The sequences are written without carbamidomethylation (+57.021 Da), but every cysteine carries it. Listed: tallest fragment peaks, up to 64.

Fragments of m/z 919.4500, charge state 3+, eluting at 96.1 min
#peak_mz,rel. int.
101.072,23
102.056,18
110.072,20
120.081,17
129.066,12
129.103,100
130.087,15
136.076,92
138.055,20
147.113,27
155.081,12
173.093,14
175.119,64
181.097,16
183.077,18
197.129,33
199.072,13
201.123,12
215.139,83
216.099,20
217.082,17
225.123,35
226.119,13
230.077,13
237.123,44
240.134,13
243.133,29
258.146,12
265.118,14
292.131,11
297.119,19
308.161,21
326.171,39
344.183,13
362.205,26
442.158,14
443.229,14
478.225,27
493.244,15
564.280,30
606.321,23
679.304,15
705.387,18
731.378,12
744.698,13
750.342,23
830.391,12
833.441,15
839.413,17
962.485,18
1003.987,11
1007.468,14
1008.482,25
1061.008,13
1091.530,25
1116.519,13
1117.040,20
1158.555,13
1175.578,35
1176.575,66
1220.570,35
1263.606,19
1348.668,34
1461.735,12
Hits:
- ELTYQNTDLSEIKEEEQVKSTDR via the M+1 peak 90%
Cleavages seen: 15 of 22
Measured neutral mass: 2755.328 Da (M+1 peak)
Stretches of unproven order: E1-L2, Y4-Q5, T7-L9, S10-E11, S20-D22
Peak labels:
136.076	Imm-Y
215.139	a2
175.119	y1
237.123	internal TY-28
326.171	b3-18
1220.570	y10
225.123	b2-18
1348.668	y11
243.133	b2
478.225	y4
1091.530	y9
101.072	Imm-Q
606.321	y5
216.099	internal NT
102.056	a1
962.485	y8
705.387	y6
217.082	internal TD
839.413	y14^2+
833.441	y7
265.118	internal TY
199.072	internal TD-18
240.134	internal KE-18
344.183	b3
1116.519	y19-17^2+
1061.008	y18^2+
731.378	y12^2+
1461.735	y12
258.146	internal KE
201.123	internal LS
292.131	internal YQ
1003.987	y17^2+

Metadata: The sample was prepared from Homo sapiens. Sample conditions: material: peripheral blood mononuclear cells; treatment: untreated control; extract: cytoplasmic proteins; method: LC-MS/MS, Q Exactive. The protein sample was treated with trypsin for digestion. Ion dissociation was performed by HCD.